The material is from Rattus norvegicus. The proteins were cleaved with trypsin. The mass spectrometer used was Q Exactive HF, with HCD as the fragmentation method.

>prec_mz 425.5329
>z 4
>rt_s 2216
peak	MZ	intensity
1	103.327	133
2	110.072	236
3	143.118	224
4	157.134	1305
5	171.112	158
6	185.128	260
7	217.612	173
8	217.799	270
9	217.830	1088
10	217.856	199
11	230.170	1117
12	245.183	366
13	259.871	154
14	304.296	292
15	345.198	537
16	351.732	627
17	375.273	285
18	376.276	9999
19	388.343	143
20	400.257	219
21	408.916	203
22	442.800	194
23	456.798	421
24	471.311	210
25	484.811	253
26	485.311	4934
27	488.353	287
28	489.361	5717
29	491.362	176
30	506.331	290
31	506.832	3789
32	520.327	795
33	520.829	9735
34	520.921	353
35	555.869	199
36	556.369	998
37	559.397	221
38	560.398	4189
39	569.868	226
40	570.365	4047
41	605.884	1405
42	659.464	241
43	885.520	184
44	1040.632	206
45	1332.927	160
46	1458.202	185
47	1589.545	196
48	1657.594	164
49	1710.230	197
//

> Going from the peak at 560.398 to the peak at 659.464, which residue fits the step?
With a residue mass of 99.068, valine (V) matches the gap of 99.066.

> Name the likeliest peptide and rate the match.
1. (tmt)-DK(tmt)PLGAVALK(tmt) (almost certain)

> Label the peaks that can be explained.
ion	m/z
int(LG-CO)	143.118
int(AL-CO)	157.134
int(LG)	171.112
int(AL)	185.128
whole tag	230.170
y2++	245.183
b1	345.198
b2++	351.732
y1	376.276
b3++	400.257
b4++	456.798
b5++	485.311
y2	489.361
b6++	520.829
y3	560.398
b7++	570.365
b8++	605.884
y4	659.464

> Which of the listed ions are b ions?
b1, b2, b3, b4, b5, b6, b7 and b8.